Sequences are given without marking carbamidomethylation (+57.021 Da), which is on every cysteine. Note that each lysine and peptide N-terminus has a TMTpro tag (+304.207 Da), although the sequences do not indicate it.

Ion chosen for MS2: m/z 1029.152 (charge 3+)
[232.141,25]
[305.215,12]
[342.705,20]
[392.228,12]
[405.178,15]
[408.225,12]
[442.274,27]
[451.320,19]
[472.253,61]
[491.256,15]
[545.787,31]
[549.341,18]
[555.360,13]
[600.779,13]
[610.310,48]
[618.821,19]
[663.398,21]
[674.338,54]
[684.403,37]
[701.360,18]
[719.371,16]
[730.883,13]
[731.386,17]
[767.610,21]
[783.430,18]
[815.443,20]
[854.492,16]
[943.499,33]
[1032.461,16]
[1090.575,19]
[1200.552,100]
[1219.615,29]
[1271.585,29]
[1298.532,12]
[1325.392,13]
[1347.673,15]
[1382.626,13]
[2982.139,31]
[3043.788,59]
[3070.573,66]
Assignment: HLEMQFEQLQQAPAS[Phospho]EDSLSAEGR
Confidence in the match: 0.40
Other candidates: HLEMQFEQLQQAPASEDS[Phospho]LSAEGR (confidence 0.35); HLEMQFEQLQQAPASEDSLS[Phospho]AEGR (confidence 0.20)
The fragments leave the site open.
Protein: G protein regulated inducer of neurite outgrowth 2 (Gprin2, A0A2I3BRN2); Taxon: Mus musculus; Neutral mass: 3084.434 Da
Explained peaks, assuming the first: {"y2 +GR": 232.14, "y7": 719.37, "y12": 1298.53, "b1 +H": 442.27, "b2 +L": 555.36, "b3 +E": 684.40, "b3++": 342.71, "b4 +M": 815.44, "b4++": 408.23, "b5 +Q": 943.50, "b5++": 472.25, "b6 +F": 1090.58, "b6++": 545.79, "b7 +E": 1219.62, "b7++": 610.31, "b8 +Q": 1347.67, "b8++": 674.34, "b9++ +L": 730.88, "y7-H2O": 701.36, "y10-H3PO4": 1032.46, "y12-H3PO4": 1200.55, "y12-H3PO4++": 600.78, "y13-H3PO4": 1271.59, "QFE internal": 405.18, "tag ion": 305.22, "b9++ iso1": 731.39}

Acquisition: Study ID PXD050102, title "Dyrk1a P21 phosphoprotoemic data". Sample organism: Mus musculus. Sample conditions: material: whole brain; time: postnatal day 21; extract: phosphopeptide immunoaffinity enrichment. The enzyme used for digestion was trypsin. The peptide ions were fragmented by HCD; the mass spectrometer was Orbitrap Fusion.